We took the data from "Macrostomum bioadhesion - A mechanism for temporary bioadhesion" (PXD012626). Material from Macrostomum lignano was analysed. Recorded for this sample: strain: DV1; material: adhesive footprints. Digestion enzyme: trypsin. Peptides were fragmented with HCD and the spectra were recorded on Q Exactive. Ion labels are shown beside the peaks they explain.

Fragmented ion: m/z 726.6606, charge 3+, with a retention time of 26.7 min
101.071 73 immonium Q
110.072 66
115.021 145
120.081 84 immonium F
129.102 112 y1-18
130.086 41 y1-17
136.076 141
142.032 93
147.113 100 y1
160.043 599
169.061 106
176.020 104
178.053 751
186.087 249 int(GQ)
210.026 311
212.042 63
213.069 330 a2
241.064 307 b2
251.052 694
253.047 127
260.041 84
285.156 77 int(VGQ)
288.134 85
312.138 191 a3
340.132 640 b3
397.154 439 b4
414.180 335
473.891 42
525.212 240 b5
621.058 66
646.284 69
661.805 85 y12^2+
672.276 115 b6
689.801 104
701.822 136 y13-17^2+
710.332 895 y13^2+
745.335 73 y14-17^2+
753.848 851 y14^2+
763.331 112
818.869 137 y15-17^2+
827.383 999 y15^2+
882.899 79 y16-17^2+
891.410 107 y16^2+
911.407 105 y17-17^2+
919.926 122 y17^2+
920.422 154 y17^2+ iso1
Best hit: C[Pyro-carbamidomethyl]PVGQFSPGSGSRAC[Carbamidomethyl]SRC[Carbamidomethyl]PK (confidence 0.40)
Observed mass: 2176.960 Da